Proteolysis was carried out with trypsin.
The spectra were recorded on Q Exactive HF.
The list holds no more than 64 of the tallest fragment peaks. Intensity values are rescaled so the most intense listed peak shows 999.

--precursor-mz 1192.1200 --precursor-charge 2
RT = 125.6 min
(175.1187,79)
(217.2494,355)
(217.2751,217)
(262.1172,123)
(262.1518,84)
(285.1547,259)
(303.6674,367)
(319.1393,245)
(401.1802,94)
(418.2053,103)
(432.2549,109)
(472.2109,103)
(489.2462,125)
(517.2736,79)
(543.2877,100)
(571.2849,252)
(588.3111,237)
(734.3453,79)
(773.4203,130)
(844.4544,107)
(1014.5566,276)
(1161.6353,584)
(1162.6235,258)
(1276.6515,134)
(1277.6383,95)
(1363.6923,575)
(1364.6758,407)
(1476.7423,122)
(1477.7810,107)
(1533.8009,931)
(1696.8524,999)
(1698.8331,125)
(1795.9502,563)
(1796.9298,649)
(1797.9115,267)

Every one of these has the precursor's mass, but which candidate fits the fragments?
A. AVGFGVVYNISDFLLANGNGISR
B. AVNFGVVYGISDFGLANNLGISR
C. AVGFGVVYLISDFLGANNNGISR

Option B. Series b and y, matched ions: 7 for A, 15 for B and 5 for C.

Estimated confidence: 0.99
Marked peaks:
- 175.1187: y1
- 262.1518: y2
- 432.2549: y4
- 773.4203: y7
- 844.4544: y8
- 1014.5566: y10
- 1161.6353: y11
- 1276.6515: y12
- 1363.6923: y13
- 1533.8009: y15
- 1696.8524: y16
- 1795.9502: y17
- 285.1547: b3
- 489.2462: b5
- 588.3111: b6
- 472.2109: b5-17
- 571.2849: b6-17
- 262.1172: internal NF
- 319.1393: internal NFG
- 418.2053: internal VNFG